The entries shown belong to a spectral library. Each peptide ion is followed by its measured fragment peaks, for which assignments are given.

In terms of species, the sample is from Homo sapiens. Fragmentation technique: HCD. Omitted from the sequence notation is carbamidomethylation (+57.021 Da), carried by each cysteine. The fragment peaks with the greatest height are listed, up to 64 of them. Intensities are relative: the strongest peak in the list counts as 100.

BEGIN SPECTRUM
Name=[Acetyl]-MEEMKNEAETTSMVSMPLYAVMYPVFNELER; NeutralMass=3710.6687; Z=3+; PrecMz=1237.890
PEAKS
104.05 (14.7) immonium M
136.08 (8.0) immonium Y
175.12 (8.4) y1
183.15 (13.2) int. PL-CO
211.14 (17.7) int. PL
235.11 (2.7) int. YA
300.14 (6.8)
342.18 (4.8) int. MPL
374.20 (20.5) int. PLY
417.25 (9.1) y3
432.14 (13.5) b3
445.24 (25.9) int. PLYA
502.26 (7.1) y8++
516.32 (4.9)
544.31 (21.1) int. PLYAV
563.18 (5.5) b4
574.27 (2.6)
576.28 (2.4)
645.31 (5.3)
650.76 (8.2)
659.77 (8.2) b11-H2O++
675.35 (9.2) int. PLYAVM
685.28 (2.5)
694.28 (20.6)
703.28 (20.6) b12-H2O++
744.37 (5.3)
768.80 (6.5) b13-H2O++
807.40 (10.2) y6
827.34 (5.9) b14++
838.41 (2.8)
861.85 (6.6) b15-H2O++
871.36 (5.1)
921.47 (2.7)
921.96 (4.7)
934.36 (5.9) b7
986.50 (2.9)
1003.52 (100.0) y8
1005.54 (17.4)
1134.43 (14.5) b9
1166.58 (64.2) y9
1239.59 (5.8)
1297.62 (44.0) y10
1336.52 (6.9)
1396.68 (28.5) y11
1405.52 (2.7)
1406.55 (5.0) b12-NH3
1407.57 (5.4)
1423.56 (2.9) b12
1467.72 (17.9) y12
1537.60 (4.5)
1554.57 (2.9)
1630.77 (9.0) y13
1653.66 (6.9) b14
1722.68 (5.0)
1741.69 (2.6)
1836.70 (2.4)
1840.92 (32.2) y15
1843.90 (10.1)
1853.71 (4.6)
1854.70 (7.1) b16-NH3
1871.75 (10.5) b16
1872.78 (10.9)
1873.71 (8.0)
2059.97 (4.7)
END SPECTRUM
Reliability: 99%

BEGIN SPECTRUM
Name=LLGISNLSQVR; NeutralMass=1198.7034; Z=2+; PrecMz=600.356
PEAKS
102.05 (3.8)
110.07 (5.1)
120.08 (18.2)
129.10 (22.4)
133.13 (10.1)
136.07 (14.3)
137.12 (35.8)
143.12 (16.3) int. LG-CO
147.11 (2.9)
159.09 (4.1)
171.11 (6.0) int. LG
175.12 (9.1) y1
185.13 (9.0)
185.16 (8.8)
199.18 (75.5) a2
201.12 (3.7) int. IS
213.16 (4.0)
214.12 (14.8)
227.17 (36.3) b2
249.16 (10.1)
250.20 (2.9)
274.18 (3.3) y2
277.15 (3.6)
284.20 (35.1) b3
285.15 (14.7)
369.28 (12.9) a4
397.28 (3.6) b4
402.25 (3.5) y3
445.28 (5.6)
468.25 (3.4)
489.27 (24.6) y4
523.27 (3.7)
534.70 (9.8)
543.81 (3.7)
555.25 (3.1)
558.37 (3.4)
602.36 (12.4) y5
614.35 (3.5)
616.33 (3.4)
618.37 (3.4)
690.33 (3.3)
705.44 (3.2)
713.38 (4.9)
716.40 (17.3) y6
777.35 (4.3)
786.42 (3.9)
797.44 (3.1)
800.41 (16.5)
803.43 (91.7) y7
819.47 (3.8)
847.45 (3.0)
897.98 (4.1)
898.48 (5.4)
913.49 (7.6)
914.51 (7.9)
916.52 (11.8) y8
924.42 (9.0)
955.57 (4.3)
956.50 (3.4) y9-NH3
962.51 (4.1)
973.54 (100.0) y9
984.53 (3.9)
987.51 (6.0)
1086.62 (6.1) y10
END SPECTRUM
Reliability: 99%

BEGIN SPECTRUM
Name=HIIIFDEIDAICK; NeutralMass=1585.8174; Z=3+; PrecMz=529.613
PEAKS
102.06 (22.3) immonium E
103.06 (6.5)
110.07 (35.8) immonium H
120.08 (100.0) immonium F
129.10 (23.8) y1-H2O
130.07 (5.6)
130.09 (16.8) y1-NH3
133.04 (10.4) immonium C(cam)
136.08 (19.3)
143.12 (4.8)
145.10 (7.3)
147.11 (18.3) y1
157.13 (12.4) int. AI-CO
159.09 (5.6)
171.15 (7.0)
173.09 (7.5)
173.13 (10.6)
175.12 (14.7)
178.13 (6.0)
185.13 (4.6) int. AI
187.07 (5.0) int. DA
187.14 (6.4)
197.13 (13.3)
199.18 (10.3) int. II-CO
201.12 (25.8) int. ID-CO
215.14 (10.3)
217.08 (6.0) int. DE-CO
223.16 (34.6) a2
226.12 (4.8)
227.18 (9.4) int. II
229.12 (10.8) int. ID
233.17 (11.6)
245.08 (16.9) int. DE
251.15 (43.1) b2
263.10 (10.1) int. FD
274.12 (6.0) int. IC
277.12 (5.1)
289.13 (11.8) y2-H2O
290.12 (7.5) y2-NH3
300.16 (15.5) int. IDA
307.14 (78.0) y2
331.20 (4.8)
346.22 (27.1) b3-H2O
364.24 (49.1) b3
390.21 (8.9)
420.23 (19.5) y3
449.32 (8.6) a4
459.27 (4.8)
477.32 (46.1) b4
489.28 (10.6)
491.27 (24.7) y4
606.29 (74.1) y5
624.39 (12.6) b5
673.31 (5.2)
711.35 (7.9)
719.38 (19.4) y6
739.42 (27.7) b6
755.37 (8.9)
801.40 (10.1)
812.39 (5.7)
840.46 (5.6) a7
848.42 (5.4) y7
868.46 (25.8) b7
913.44 (6.6)
END SPECTRUM
Reliability: 99%

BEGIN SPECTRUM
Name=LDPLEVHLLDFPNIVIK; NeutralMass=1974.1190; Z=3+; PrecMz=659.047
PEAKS
147.11 (30.9) y1
157.13 (21.6)
159.09 (19.2)
173.13 (20.9)
183.11 (35.6)
183.15 (32.0) int. PL-CO
185.13 (15.5)
185.17 (13.9)
199.18 (20.8) int. LL-CO
201.12 (100.0) a2
211.14 (21.4) int. PL
212.10 (19.7) int. PN
215.14 (15.3) int. LE-CO
221.13 (14.9)
227.18 (13.4) int. LL
228.13 (12.8) int. NI
229.12 (66.9) b2
243.13 (13.4) int. LE
260.20 (28.0) y2
263.14 (34.8)
288.66 (17.9)
340.19 (24.9) int. PLE
342.20 (13.4) int. LEV
345.20 (19.5)
424.25 (13.0) int. PNIV
439.25 (15.7) b4
459.26 (28.1) b8++
518.79 (13.4)
548.32 (12.5)
561.66 (17.4)
576.32 (44.1) int. PLEVH
583.01 (53.7) y15+++
583.34 (65.9) y15+++ isotope
592.35 (11.8)
638.34 (28.0)
654.89 (16.3) y11++
683.44 (56.9) y6
689.40 (26.4) int. PLEVHL
694.88 (15.3)
695.38 (15.4) b12++
760.36 (24.2)
760.88 (12.9)
768.94 (12.8) y13++
769.45 (23.1) y13++ isotope
802.47 (13.8)
805.43 (12.8)
816.91 (27.2)
825.49 (21.8) y14++
830.52 (35.4) y7
873.46 (39.3)
874.00 (67.2) y15++
876.94 (11.6)
893.48 (11.3)
902.43 (14.2)
917.51 (26.7) b8
931.51 (11.8) y16++
945.54 (47.8) y8
1058.63 (47.1) y9
1064.57 (22.7)
1092.58 (12.7)
1171.70 (20.2) y10
1172.73 (16.3)
1275.67 (11.8)
1308.76 (18.5) y11
END SPECTRUM
Reliability: 99%

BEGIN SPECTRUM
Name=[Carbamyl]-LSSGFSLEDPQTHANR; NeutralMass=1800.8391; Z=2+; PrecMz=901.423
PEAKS
120.08 (6.9) immonium F
129.10 (13.2) a1
157.10 (9.2) b1
173.13 (3.2) int. SL-CO
175.12 (8.1) y1
183.11 (2.5) int. SL-H2O
201.12 (4.5) int. SL
211.14 (4.1)
214.08 (3.7)
226.12 (6.0) b2-H2O
244.13 (8.6) b2
261.16 (7.3)
289.16 (4.2) y2
292.13 (5.6) int. SGF
295.14 (3.6)
313.15 (5.8) b3-H2O
315.13 (2.6)
327.17 (5.8) int. PQT
340.19 (7.2)
351.17 (4.7)
352.16 (2.7)
353.15 (2.7)
357.18 (2.7)
360.20 (10.3) y3
361.15 (3.7)
370.17 (24.4) b4-H2O
372.19 (3.0)
379.16 (3.6) int. SSGF
381.16 (4.3)
388.18 (9.7) b4
390.20 (3.1)
399.17 (6.2)
412.21 (5.4)
414.20 (2.5)
428.21 (3.1)
448.18 (3.7)
464.25 (2.4)
466.19 (2.9)
474.23 (2.4)
497.26 (10.7) y4
535.25 (2.4) b5
561.27 (2.6)
598.31 (6.8) y5
600.33 (9.6)
634.30 (3.3) y11++
726.37 (2.4) y6
783.47 (5.7)
806.39 (7.5) y7-NH3
823.42 (100.0) y7
826.44 (2.8)
843.47 (4.3)
938.44 (16.6) y8
1049.47 (3.3) y9-H2O
1067.49 (22.8) y9
1180.57 (11.5) y10
1210.68 (6.4)
1211.68 (7.6)
1249.59 (2.3) y11-H2O
1250.58 (2.7) y11-NH3
1267.60 (19.8) y11
1274.68 (3.3)
1414.67 (5.1) y12
1471.69 (6.6) y13
1645.76 (2.3) y15
END SPECTRUM
Reliability: 99%